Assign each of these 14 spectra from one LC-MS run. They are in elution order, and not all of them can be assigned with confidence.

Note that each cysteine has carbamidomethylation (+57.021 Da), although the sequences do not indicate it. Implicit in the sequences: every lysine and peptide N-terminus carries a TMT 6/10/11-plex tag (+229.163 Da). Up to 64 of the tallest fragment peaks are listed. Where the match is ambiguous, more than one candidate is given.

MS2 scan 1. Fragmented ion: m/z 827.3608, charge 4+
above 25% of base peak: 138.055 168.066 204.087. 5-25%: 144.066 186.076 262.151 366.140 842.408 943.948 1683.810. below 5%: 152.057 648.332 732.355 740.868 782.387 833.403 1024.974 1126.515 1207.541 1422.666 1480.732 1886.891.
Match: SCINESAIDSR with an N-glycan of about 1826 Da, composition not settled
Assignment confidence: very likely, 90%
Observed mass: 3305.414 Da
Identified fragments:
HexNAc fragment oxonium: 138.055
HexNAc fragment oxonium: 144.066
HexNAc-2H2O oxonium: 168.066
HexNAc-H2O oxonium: 186.076
HexNAc oxonium: 204.087
y2: 262.151
HexHexNAc oxonium: 366.140
y6: 648.332
Y0^2+: 740.868
b5: 833.403
Y1^2+: 842.408
Y2^2+: 943.948
Y3^2+: 1024.974
Y0: 1480.732
Y1: 1683.810
Y2: 1886.891

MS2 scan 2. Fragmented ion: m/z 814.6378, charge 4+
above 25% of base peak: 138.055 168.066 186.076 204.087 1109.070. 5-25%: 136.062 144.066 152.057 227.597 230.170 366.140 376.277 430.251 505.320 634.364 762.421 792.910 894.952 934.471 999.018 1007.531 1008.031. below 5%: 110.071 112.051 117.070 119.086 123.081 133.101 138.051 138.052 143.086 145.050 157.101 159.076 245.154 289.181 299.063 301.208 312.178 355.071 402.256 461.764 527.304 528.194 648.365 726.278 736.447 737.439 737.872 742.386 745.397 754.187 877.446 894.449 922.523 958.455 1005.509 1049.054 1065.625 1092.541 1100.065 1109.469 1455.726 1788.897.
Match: AEPPLNASAGDQEEK with an N-glycan of about 1241 Da, composition not settled
Assignment confidence: very likely, 90%
Observed mass: 3254.522 Da
Identified fragments:
HexNAc fragment oxonium: 138.055
HexNAc fragment oxonium: 144.066
AS internal: 159.076
HexNAc-2H2O oxonium: 168.066
HexNAc-H2O oxonium: 186.076
HexNAc oxonium: 204.087
intact tag: 230.170
b1: 301.208
HexHexNAc oxonium: 366.140
y1: 376.277
a2: 402.256
b2: 430.251
y2: 505.320
b3: 527.304
Hex2HexNAc oxonium: 528.194
y3: 634.364
b5: 737.439
y4-NH3: 745.397
y4: 762.421
y13^2+: 792.910
y5: 877.446
b7: 922.523
y6: 934.471
y7: 1005.509
Y0^2+: 1007.531
Y0^2+ 13C: 1008.031
y8: 1092.541
Y1^2+: 1109.070

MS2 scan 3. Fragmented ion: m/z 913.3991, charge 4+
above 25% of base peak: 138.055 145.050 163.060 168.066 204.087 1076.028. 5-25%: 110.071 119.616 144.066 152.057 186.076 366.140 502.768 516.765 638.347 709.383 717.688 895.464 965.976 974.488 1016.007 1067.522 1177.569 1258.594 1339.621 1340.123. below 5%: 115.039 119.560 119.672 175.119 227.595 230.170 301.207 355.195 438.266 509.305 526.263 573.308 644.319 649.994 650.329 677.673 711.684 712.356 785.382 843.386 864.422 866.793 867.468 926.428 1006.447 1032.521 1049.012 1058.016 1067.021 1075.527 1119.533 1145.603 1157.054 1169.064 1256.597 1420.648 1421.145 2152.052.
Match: AHAEAWHLYNSTYR carrying about 1703 Da of N-glycan of unsettled composition
Assignment confidence: very likely, 90%
Observed mass: 3649.567 Da
Identified fragments:
imm. H: 110.071
HexNAc fragment oxonium: 138.055
HexNAc fragment oxonium: 144.066
HexNAc-2H2O oxonium: 168.066
y1: 175.119
HexNAc-H2O oxonium: 186.076
HexNAc oxonium: 204.087
intact tag: 230.170
b1: 301.207
b5^2+: 355.195
HexHexNAc oxonium: 366.140
b2: 438.266
b3: 509.305
b7^2+: 516.765
y4: 526.263
b8^2+: 573.308
b4: 638.347
Y0^3+: 649.994
Y0^3+ 13C: 650.329
b5: 709.383
Y1^3+: 717.688
Y2^3+: 785.382
a6: 867.468
b6: 895.464
Y0^2+: 974.488
b7: 1032.521
Y1^2+: 1076.028
b8: 1145.603
Y2^2+: 1177.569
Y3^2+: 1258.594
Y4^2+: 1339.621
Y4^2+ 13C: 1340.123
Y5^2+: 1420.648
Y5^2+ 13C: 1421.145

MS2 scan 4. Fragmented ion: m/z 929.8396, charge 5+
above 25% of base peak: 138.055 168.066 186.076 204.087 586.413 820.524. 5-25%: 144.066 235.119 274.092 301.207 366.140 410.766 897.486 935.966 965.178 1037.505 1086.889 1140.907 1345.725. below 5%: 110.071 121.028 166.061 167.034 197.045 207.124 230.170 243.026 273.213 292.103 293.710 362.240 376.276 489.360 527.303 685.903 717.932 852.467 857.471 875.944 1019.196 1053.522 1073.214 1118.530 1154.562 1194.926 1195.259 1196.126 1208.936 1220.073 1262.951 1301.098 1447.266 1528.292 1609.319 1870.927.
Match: APEPVEIREN(HexNAc6Hex4NeuAc1)STDPHPIK
Assignment confidence: very likely, 90%
PTMs: an N-glycan of composition HexNAc6Hex4NeuAc1 on N10 | Molecular formula: C187[13C]8H316N34[15N]2O92 | Observed mass: 4644.162 Da | Order not shown by the fragments: P2-E3, P4-E6, I7-D13
Identified fragments:
imm. H: 110.071
HexNAc fragment oxonium: 138.055
HexNAc fragment oxonium: 144.066
HexNAc-2H2O oxonium: 168.066
HexNAc-H2O oxonium: 186.076
HexNAc oxonium: 204.087
PH-CO internal: 207.124
intact tag: 230.170
PH internal: 235.119
a1: 273.213
NeuAc-H2O oxonium: 274.092
NeuAc oxonium: 292.103
y3^2+: 293.710
b1: 301.207
y4^2+: 362.240
HexHexNAc oxonium: 366.140
y1: 376.276
y5^2+: 410.766
y2: 489.360
b3: 527.303
y3: 586.413
y5: 820.524
b6: 852.467
Y1^3+: 897.486
Y2^3+: 965.178
Y3^3+: 1019.196
Y4^3+: 1073.214
Y1^2+: 1345.725
Y2^2+: 1447.266
Y3^2+: 1528.292
Y4^2+: 1609.319

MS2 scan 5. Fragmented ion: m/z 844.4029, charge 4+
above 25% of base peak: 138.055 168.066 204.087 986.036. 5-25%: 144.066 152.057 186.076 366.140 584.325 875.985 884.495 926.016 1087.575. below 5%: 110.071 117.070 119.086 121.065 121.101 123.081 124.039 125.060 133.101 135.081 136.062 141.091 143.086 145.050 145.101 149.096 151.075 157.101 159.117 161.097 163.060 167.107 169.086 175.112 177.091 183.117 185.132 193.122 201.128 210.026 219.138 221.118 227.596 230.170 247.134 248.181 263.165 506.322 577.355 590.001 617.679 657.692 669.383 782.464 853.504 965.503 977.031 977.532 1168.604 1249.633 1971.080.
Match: YLYLASNHSNK carrying about 1607 Da of N-glycan of unsettled composition
Assignment confidence: very likely, 90%
Observed mass: 3373.582 Da
Identified fragments:
imm. H: 110.071
HexNAc fragment oxonium: 138.055
HexNAc fragment oxonium: 144.066
HexNAc-2H2O oxonium: 168.066
HexNAc-H2O oxonium: 186.076
HexNAc oxonium: 204.087
intact tag: 230.170
HexHexNAc oxonium: 366.140
b2: 506.322
y3: 577.355
Y0^3+: 590.001
Y1^3+: 657.692
b3: 669.383
b4: 782.464
b5: 853.504
Y0^2+: 884.495
Y1^2+: 986.036
Y2^2+: 1087.575
Y3^2+: 1168.604
Y4^2+: 1249.633
Y1: 1971.080

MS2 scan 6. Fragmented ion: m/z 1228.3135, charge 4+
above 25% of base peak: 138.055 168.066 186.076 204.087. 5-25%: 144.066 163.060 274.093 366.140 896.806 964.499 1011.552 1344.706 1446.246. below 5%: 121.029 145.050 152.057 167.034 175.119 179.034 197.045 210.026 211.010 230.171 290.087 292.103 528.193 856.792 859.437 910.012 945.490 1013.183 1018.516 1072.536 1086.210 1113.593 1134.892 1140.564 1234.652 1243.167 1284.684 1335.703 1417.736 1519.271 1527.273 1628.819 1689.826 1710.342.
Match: no reliable match
Observed mass: 4909.225 Da

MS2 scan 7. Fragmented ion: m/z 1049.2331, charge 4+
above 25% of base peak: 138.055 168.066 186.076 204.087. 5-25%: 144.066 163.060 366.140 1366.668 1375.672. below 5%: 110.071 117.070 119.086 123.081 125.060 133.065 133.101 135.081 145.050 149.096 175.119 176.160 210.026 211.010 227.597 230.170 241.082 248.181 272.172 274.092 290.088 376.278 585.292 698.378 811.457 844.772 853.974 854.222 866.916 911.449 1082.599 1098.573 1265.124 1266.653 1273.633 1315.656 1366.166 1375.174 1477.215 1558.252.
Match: TVANLSGCEATDSEALIHCLR carrying about 1648 Da of N-glycan of unsettled composition
Assignment confidence: very likely, 90%
Observed mass: 4192.903 Da
Identified fragments:
imm. H: 110.071
HexNAc fragment oxonium: 138.055
HexNAc fragment oxonium: 144.066
HexNAc-2H2O oxonium: 168.066
y1: 175.119
HexNAc-H2O oxonium: 186.076
HexNAc oxonium: 204.087
intact tag: 230.170
HexHexNAc oxonium: 366.140
y4: 585.292
y5: 698.378
y6: 811.457
y9: 1098.573
Y0^2+: 1273.633
b11-H2O: 1315.656
Y1^2+: 1375.174
Y1^2+ 13C: 1375.672

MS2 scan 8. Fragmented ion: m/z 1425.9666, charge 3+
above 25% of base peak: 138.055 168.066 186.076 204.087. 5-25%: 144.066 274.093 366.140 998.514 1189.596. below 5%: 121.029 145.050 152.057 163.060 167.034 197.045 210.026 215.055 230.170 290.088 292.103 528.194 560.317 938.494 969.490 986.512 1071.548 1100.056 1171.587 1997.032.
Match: unknown
Observed mass: 4274.878 Da

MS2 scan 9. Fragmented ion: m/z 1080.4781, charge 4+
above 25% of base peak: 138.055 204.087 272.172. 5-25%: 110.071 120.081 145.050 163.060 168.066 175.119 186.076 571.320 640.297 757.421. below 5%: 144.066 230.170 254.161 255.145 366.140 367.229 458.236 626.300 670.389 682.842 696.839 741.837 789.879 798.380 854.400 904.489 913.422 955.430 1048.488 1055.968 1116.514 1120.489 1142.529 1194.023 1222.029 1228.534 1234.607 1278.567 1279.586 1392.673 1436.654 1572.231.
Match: none found
Observed mass: 4317.883 Da

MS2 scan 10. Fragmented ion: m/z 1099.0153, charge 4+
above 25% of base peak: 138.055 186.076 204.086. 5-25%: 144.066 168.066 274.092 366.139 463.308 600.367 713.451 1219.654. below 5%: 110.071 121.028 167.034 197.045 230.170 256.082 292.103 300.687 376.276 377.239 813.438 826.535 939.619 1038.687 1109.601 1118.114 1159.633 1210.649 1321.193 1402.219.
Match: FTCNQTTDVIIIHSK, glycosylated (about 2158 Da of glycan, composition uncertain)
Assignment confidence: very likely, 90%
Observed mass: 4392.032 Da
Identified fragments:
imm. H: 110.071
HexNAc fragment oxonium: 138.055
HexNAc fragment oxonium: 144.066
HexNAc-2H2O oxonium: 168.066
HexNAc-H2O oxonium: 186.076
HexNAc oxonium: 204.086
intact tag: 230.170
NeuAc-H2O oxonium: 274.092
NeuAc oxonium: 292.103
y3^2+: 300.687
HexHexNAc oxonium: 366.139
y1: 376.276
b1: 377.239
y2: 463.308
y3: 600.367
y4: 713.451
Y1^3+: 813.438
y5: 826.535
y6: 939.619
y7: 1038.687
Y0^2+: 1118.114
Y1^2+: 1219.654
Y2^2+: 1321.193
Y3^2+: 1402.219

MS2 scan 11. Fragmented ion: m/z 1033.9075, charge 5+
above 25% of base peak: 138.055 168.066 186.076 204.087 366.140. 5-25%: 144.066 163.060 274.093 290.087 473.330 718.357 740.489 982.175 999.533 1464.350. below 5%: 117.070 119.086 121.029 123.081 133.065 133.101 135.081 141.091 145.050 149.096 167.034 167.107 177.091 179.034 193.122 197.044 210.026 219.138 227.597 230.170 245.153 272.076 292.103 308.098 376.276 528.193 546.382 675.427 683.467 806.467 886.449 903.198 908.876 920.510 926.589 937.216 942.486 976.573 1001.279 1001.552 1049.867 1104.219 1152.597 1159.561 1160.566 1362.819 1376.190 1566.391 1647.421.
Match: KLHINYNNLTESVGPLPK, glycosylated (about 2441 Da of glycan, composition uncertain)
Assignment confidence: very likely, 90%
Observed mass: 5164.501 Da
Identified fragments:
HexNAc fragment oxonium: 138.055
HexNAc fragment oxonium: 144.066
HexNAc-2H2O oxonium: 168.066
HexNAc-H2O oxonium: 186.076
HexNAc oxonium: 204.087
intact tag: 230.170
NeuAc-H2O oxonium: 274.093
NeuAc oxonium: 292.103
HexHexNAc oxonium: 366.140
y1: 376.276
y2: 473.330
Hex2HexNAc oxonium: 528.193
y4: 683.467
y5: 740.489
Y0^3+: 908.876
y7: 926.589
Y1^3+: 976.573
Y0^2+: 1362.819
Y1^2+: 1464.350

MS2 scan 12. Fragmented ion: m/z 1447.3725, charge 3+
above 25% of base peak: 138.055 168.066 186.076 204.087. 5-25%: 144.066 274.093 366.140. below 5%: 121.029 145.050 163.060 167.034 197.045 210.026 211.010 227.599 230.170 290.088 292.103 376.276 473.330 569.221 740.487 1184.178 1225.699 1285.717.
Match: unknown
Observed mass: 4339.096 Da

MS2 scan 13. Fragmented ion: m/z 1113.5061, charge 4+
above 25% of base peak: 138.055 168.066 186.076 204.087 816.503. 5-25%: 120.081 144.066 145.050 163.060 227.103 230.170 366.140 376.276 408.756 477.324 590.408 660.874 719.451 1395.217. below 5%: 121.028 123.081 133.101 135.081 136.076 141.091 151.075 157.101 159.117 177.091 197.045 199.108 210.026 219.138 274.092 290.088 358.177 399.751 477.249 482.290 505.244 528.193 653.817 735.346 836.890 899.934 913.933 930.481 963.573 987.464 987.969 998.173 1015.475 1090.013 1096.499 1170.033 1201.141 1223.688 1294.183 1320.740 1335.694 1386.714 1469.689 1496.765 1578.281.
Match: CRNDTLNYPPYFPELTK plus an N-glycan near 1865 Da; its composition is open
Assignment confidence: very likely, 90%
Observed mass: 4449.995 Da
Identified fragments:
imm. F: 120.081
imm. Y: 136.076
HexNAc fragment oxonium: 138.055
HexNAc fragment oxonium: 144.066
HexNAc-2H2O oxonium: 168.066
HexNAc-H2O oxonium: 186.076
PE-CO internal: 199.108
HexNAc oxonium: 204.087
PE internal: 227.103
intact tag: 230.170
YPP internal: 358.177
HexHexNAc oxonium: 366.140
y1: 376.276
y5-H2O^2+: 399.751
y5^2+: 408.756
y2: 477.324
y6^2+: 482.290
PPYF internal: 505.244
Hex2HexNAc oxonium: 528.193
y3: 590.408
y9^2+: 660.874
y4: 719.451
y5: 816.503
Y1^3+: 930.481
y6: 963.573
Y2^3+: 998.173
y8: 1223.688
y9: 1320.740
Y1^2+: 1395.217
Y2^2+: 1496.765

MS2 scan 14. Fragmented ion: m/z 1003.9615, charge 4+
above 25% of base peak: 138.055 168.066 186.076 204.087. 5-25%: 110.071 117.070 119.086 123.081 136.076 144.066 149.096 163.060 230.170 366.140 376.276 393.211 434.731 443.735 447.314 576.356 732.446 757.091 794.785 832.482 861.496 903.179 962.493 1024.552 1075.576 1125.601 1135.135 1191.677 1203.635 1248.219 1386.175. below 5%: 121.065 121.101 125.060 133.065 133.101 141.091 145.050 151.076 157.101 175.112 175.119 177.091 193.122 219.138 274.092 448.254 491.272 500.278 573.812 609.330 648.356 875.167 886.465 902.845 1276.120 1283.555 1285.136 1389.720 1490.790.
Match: no confident match
Observed mass: 4011.817 Da

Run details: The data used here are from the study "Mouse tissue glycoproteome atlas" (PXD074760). Source organism: Mus musculus. Experimental condition: strain: C57BL/6N; material: small intestine; extract: glycopeptide enriched (ZIC-HILIC); sex: 5 male and 5 female mice plus pooled reference in one TMT set. Protease: trypsin. The measurements used Orbitrap Exploris 240 as the mass spectrometer and HCD for fragmentation.